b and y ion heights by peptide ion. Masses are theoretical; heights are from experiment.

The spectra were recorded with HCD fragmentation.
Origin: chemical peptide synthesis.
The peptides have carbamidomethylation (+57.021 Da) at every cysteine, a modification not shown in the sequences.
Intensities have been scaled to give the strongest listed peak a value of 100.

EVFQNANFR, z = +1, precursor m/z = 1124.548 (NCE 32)
```text
175.119(100) y1
229.118(38) b2
322.187(27) y2
376.187(23) b3
436.230(27) y3
504.245(27) b4
689.325(46) b6
995.506(96) y8
```

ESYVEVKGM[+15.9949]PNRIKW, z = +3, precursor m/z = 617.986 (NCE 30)
```text
205.097(45) y1
217.082(22) b2
333.192(11) y2
380.145(11) b3
407.240(9) y6 2+
509.269(10) y8 2+
573.316(32) y9 2+
622.850(57) y10 2+
687.372(100) y11 2+
736.906(65) y12 2+
813.473(33) y6
818.437(37) y13 2+
824.430(17) b14 2+
861.953(12) y14 2+
1017.530(15) y8
```

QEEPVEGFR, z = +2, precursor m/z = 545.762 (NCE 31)
```text
175.119(7) y1
258.108(14) b2
352.690(32) y6 2+
379.209(27) y3
387.151(5) b3
508.251(29) y4
607.320(19) y5
704.373(100) y6
833.415(38) y7
962.458(6) y8
```

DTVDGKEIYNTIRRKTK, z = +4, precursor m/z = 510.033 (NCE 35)
```text
147.113(5) y1
217.082(33) b2
248.160(1) y2
393.903(2) y9 3+
451.798(2) y7 2+
508.820(15) y8 2+
511.245(1) b9 2+
517.311(9) y12 3+
536.318(47) y13 3+
574.660(100) y14 3+
590.352(38) y9 2+
607.683(72) y15 3+
641.365(8) y16 3+
646.893(34) y10 2+
711.415(64) y11 2+
745.336(2) b7
775.462(4) y12 2+
803.973(17) y13 2+
861.487(17) y14 2+
```

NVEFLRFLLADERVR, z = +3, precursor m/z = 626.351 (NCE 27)
```text
175.119(9) y1
214.119(9) b2
215.648(9) y3 2+
274.187(1) y2
280.169(100) y4 2+
337.683(2) y5 2+
343.161(2) b3
373.201(3) y6 2+
429.743(1) y7 2+
510.287(2) b8 2+
559.331(1) y4
602.348(2) b10 2+
674.358(2) y5
694.412(1) y11 2+
745.395(2) y6
759.415(5) b6
767.946(3) y12 2+
802.433(3) b13 2+
832.468(11) y13 2+
851.967(5) b14 2+
858.479(2) y7
1318.715(18) b11
```

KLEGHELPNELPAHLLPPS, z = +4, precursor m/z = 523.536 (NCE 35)
```text
106.050(22) y1
203.103(52) y2
242.186(5) b2
283.158(6) b5 2+
300.155(43) y3
347.680(26) b6 2+
404.222(30) b7 2+
452.748(7) b8 2+
453.242(4) b12 3+
509.769(14) b9 2+
522.607(100) b14 3+
555.298(3) y15 3+
560.302(57) b15 3+
565.309(10) b5
574.291(45) b10 2+
597.997(9) b16 3+
630.833(25) b11 2+
679.359(15) b12 2+
694.352(15) b6
714.878(32) b13 2+
783.407(27) b14 2+
807.436(33) b7
831.472(3) y8
839.949(9) b15 2+
896.491(7) b16 2+
1018.532(2) b9
1147.574(2) b10
1260.658(3) b11
```

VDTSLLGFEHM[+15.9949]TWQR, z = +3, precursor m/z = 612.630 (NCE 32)
```text
175.119(28) y1
215.103(98) b2
303.178(15) y2
316.150(14) b3
403.182(3) b4
437.703(24) y6 2+
489.257(17) y3
502.224(6) y7 2+
516.266(2) b5
575.759(18) y8 2+
590.305(34) y4
604.269(100) y9 2+
660.811(80) y10 2+
717.353(39) y11 2+
737.340(28) y5
760.869(28) y12 2+
811.393(53) y13 2+
868.907(30) y14 2+
874.399(31) y6
1003.441(19) y7
1150.510(9) y8
1207.531(37) y9
1320.615(11) y10
```

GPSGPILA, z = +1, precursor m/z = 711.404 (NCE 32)
```text
155.081(49) b2
203.139(24) y2
242.114(40) b3
299.135(38) b4
316.223(5) y3
396.188(21) b5
413.276(69) y4
470.297(20) y5
509.272(100) b6
622.356(93) b7
654.382(8) y7
```

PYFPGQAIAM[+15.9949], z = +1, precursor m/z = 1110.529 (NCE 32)
```text
166.053(10) y1
237.090(19) y2
261.123(51) b2
350.174(7) y3
408.192(41) b3
421.212(8) y4
505.245(9) b4
549.270(5) y5
562.266(12) b5
606.292(2) y6
690.325(24) b6
703.344(100) y7
761.362(57) b7
850.413(21) y8
874.446(22) b8
945.483(10) b9
```

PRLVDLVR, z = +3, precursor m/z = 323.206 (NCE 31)
```text
127.584(3) b2 2+
175.119(49) y1
184.126(9) b3 2+
233.660(3) b4 2+
254.161(100) b2
274.187(58) y2
291.174(11) b5 2+
367.245(43) b3
387.271(54) y3
397.250(5) b7 2+
435.780(11) y7 2+
466.314(11) b4
502.298(59) y4
581.341(31) b5
601.367(3) y5
```